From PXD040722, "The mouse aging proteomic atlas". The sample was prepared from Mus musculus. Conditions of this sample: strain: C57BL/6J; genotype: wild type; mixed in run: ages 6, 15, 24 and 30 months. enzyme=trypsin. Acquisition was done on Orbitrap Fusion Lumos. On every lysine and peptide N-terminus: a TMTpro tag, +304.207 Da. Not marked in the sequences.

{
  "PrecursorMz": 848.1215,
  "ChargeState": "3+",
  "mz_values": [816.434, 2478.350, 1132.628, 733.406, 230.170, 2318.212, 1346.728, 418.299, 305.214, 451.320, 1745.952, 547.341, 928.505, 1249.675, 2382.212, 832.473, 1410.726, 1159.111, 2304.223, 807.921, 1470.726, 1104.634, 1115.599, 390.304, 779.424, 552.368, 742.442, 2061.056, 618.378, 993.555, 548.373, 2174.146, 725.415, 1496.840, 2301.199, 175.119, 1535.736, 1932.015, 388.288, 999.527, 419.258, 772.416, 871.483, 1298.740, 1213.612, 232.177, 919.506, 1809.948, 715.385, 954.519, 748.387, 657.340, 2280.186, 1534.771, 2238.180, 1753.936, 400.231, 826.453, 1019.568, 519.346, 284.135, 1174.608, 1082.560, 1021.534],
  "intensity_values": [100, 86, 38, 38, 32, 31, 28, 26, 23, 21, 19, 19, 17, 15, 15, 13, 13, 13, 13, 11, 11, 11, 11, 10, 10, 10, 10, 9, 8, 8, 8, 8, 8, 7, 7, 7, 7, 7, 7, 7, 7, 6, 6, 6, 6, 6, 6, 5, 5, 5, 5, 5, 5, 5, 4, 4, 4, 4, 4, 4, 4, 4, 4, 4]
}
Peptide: LEADVSGRPPPTM(ox)EW(kyn)TK (55%) / LEADVSGRPP(ox)PTMEW(kyn)TK (15%) / LEADVSGRPPP(ox)TMEW(kyn)TK (15%)
Protein's organism: Mus musculus
Fragment matches for the leading candidate: [(1132.628, "b8+"), (733.406, "b4+"), (1346.728, "y9-CH4SO+"), (418.299, "b1+"), (305.214, "whole tag"), (451.320, "y1+"), (1745.952, "y13-CH4SO+"), (547.341, "b2+"), (1249.675, "y8-CH4SO+"), (832.473, "b5+"), (1410.726, "y9+"), (1104.634, "a8+"), (1115.599, "b8-NH3+"), (390.304, "a1+"), (552.368, "y2+"), (742.442, "y3+"), (2061.056, "y16-CH4SO+"), (618.378, "b3+"), (725.415, "y3-NH3+"), (1932.015, "y15-CH4SO+"), (871.483, "y4+"), (919.506, "b6+"), (1809.948, "y13+"), (954.519, "y5-CH4SO+"), (657.340, "y8++"), (400.231, "VSGR internal"), (519.346, "a2+")]